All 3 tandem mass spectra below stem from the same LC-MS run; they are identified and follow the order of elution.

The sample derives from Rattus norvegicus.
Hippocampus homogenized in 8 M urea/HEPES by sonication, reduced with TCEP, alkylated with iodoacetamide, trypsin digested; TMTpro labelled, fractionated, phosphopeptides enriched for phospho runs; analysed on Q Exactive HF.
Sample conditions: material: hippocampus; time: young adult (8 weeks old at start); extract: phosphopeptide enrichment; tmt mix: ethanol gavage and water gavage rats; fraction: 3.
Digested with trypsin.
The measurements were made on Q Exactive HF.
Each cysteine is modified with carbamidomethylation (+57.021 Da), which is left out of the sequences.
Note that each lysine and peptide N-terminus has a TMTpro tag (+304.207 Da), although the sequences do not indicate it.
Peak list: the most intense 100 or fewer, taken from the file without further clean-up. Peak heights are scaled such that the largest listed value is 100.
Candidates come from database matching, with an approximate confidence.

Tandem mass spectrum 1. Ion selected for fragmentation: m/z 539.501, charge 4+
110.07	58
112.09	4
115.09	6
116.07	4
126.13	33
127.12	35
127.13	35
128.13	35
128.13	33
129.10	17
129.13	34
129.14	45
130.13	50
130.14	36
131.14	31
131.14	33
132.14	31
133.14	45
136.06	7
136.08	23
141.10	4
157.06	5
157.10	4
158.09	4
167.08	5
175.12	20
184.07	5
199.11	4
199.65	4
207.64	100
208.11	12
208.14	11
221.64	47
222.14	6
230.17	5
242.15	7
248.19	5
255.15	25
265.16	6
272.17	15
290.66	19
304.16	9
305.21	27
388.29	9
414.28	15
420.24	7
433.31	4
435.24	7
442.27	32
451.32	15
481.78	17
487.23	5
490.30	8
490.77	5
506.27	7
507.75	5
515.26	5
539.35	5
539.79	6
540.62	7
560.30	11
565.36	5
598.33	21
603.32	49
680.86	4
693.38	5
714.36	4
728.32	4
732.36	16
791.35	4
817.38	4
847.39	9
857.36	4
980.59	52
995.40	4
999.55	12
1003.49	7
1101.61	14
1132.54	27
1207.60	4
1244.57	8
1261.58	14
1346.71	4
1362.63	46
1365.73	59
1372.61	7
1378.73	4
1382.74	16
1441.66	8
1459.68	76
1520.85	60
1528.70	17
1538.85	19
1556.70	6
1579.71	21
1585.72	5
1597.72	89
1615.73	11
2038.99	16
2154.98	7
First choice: HSS(ph)PTEERDEPAYPR, 98%
Matched intensity: 59%
Bonds covered: 14 of 14
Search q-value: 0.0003
Source protein: Mitogen-activated protein kinase kinase kinase 4 (Map3k4, A0A8I5ZUS1)
Position in protein: 1241-1255
Matched peaks: 110.07: imm H | 112.09: imm R-NH3 | 126.13: reporter ion | 127.12: reporter ion | 127.13: reporter ion | 128.13: reporter ion | 128.13: reporter ion | 129.13: reporter ion | 129.14: reporter ion | 130.13: reporter ion | 130.14: reporter ion | 131.14: reporter ion | 131.14: reporter ion | 132.14: reporter ion | 133.14: reporter ion | 136.08: imm Y | 158.09: y1-NH3 | 175.12: y1 | 199.11: int(PT) | 221.64: b1++ | 222.14: b1++ isotope | 255.15: y2-NH3 | 265.16: b2++ | 272.17: y2 | 305.21: intact tag | 414.28: a1 | 435.24: y3 | 442.27: b1 | 487.23: y12+++ | 506.27: y4 | 598.33: b3-H3PO4 | 603.32: y5 | 714.36: y6-H2O | 728.32: int(PTEERD) | 732.36: y6 | 847.39: y7 | 857.36: y14++ | 1003.49: y8 | 1132.54: y9 | 1261.58: y10 | 1362.63: y11 | 1441.66: y12-H2O | 1459.68: y12 | 1528.70: y13-H3PO4 | 1615.73: y14-H3PO4 | 2154.98: precursor

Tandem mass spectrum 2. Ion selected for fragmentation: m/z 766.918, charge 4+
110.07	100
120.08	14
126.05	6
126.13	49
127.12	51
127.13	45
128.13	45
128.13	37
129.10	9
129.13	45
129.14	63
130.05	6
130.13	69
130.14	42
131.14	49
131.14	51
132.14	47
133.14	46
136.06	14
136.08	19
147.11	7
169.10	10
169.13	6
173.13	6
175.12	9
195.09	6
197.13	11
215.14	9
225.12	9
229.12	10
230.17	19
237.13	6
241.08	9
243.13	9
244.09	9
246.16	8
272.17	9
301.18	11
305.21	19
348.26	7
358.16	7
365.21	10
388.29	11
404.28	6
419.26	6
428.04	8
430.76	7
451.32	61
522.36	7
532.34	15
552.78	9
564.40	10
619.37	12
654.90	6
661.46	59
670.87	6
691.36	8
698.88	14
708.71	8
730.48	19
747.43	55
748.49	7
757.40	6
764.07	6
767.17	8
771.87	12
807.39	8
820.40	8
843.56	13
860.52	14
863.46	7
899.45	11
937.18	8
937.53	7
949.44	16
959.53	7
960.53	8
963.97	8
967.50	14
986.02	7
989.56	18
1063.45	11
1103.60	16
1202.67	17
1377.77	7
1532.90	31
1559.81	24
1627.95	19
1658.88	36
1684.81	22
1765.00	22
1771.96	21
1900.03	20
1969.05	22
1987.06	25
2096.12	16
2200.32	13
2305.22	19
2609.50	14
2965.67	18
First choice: NLSQIENVHGYVLQSHIS(ph)PLK, 98%
Matched intensity: 72%
Bonds covered: 19 of 20
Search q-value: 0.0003
Source protein: Disks large homolog 2 (Dlg2, Q63622)
Position in protein: 48-68
Matched peaks: 110.07: imm H | 126.13: reporter ion | 127.12: reporter ion | 127.13: reporter ion | 128.13: reporter ion | 128.13: reporter ion | 129.13: reporter ion | 129.14: reporter ion | 130.13: reporter ion | 130.14: reporter ion | 131.14: reporter ion | 131.14: reporter ion | 132.14: reporter ion | 133.14: reporter ion | 136.08: imm Y | 195.09: int(HG) | 215.14: int(IE-CO) | 225.12: int(IE-H2O) | 237.13: int(VH) | 243.13: int(IE) | 244.09: int(EN) | 305.21: intact tag | 419.26: b1 | 451.32: y1 | 532.34: b2 | 564.40: y2 | 619.37: b3 | 654.90: y9-H3PO4++ | 661.46: y3 | 698.88: b10++ | 708.71: b16+++ | 730.48: y4-H3PO4 | 747.43: b4 | 843.56: y5-H3PO4 | 860.52: b5 | 863.46: y12++ | 989.56: b6 | 1103.60: b7 | 1202.67: b8 | 1559.81: b11 | 1627.95: y12-H3PO4 | 1658.88: b12 | 1765.00: y13-H3PO4 | 1771.96: b13 | 1900.03: b14 | 1969.05: b15-H2O | 1987.06: b15

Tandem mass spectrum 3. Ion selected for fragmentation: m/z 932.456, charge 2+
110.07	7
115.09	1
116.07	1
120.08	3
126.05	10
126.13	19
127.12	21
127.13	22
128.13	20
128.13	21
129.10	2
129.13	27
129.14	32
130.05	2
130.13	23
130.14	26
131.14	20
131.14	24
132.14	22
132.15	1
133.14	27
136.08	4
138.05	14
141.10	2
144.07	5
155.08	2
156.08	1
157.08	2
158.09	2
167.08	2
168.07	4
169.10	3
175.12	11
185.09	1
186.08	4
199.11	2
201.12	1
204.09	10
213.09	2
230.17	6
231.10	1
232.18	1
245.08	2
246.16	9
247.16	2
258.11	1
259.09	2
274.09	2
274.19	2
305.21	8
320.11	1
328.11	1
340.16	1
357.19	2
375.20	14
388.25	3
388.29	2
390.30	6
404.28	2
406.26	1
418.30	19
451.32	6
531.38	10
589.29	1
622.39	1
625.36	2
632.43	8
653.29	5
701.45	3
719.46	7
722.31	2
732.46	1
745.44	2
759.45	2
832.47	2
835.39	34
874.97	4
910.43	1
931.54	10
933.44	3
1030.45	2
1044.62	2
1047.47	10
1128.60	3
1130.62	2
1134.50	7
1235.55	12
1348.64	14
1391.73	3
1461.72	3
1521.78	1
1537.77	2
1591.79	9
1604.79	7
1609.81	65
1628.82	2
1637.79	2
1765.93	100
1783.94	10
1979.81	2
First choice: LLTSPDIS(ph)YDEAR, 99%
Matched intensity: 59%
Bonds covered: 9 of 12
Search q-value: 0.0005
Matched peaks: 126.13: reporter ion | 127.12: reporter ion | 127.13: reporter ion | 128.13: reporter ion | 128.13: reporter ion | 129.13: reporter ion | 129.14: reporter ion | 130.13: reporter ion | 130.14: reporter ion | 131.14: reporter ion | 131.14: reporter ion | 132.14: reporter ion | 132.15: reporter ion | 133.14: reporter ion | 136.08: imm Y | 158.09: y1-NH3 | 175.12: y1 | 246.16: y2 | 247.16: y2 isotope | 305.21: intact tag | 357.19: y3-H2O | 375.20: y3 | 390.30: a1 | 418.30: b1 | 531.38: b2 | 632.43: b3 | 653.29: y5 | 701.45: b4-H2O | 719.46: b4 | 722.31: y6-H3PO4 | 835.39: y7-H3PO4 | 1044.62: b7 | 1047.47: y9-H3PO4 | 1134.50: y10-H3PO4 | 1235.55: y11-H3PO4 | 1348.64: y12-H3PO4 | 1391.73: b10-H3PO4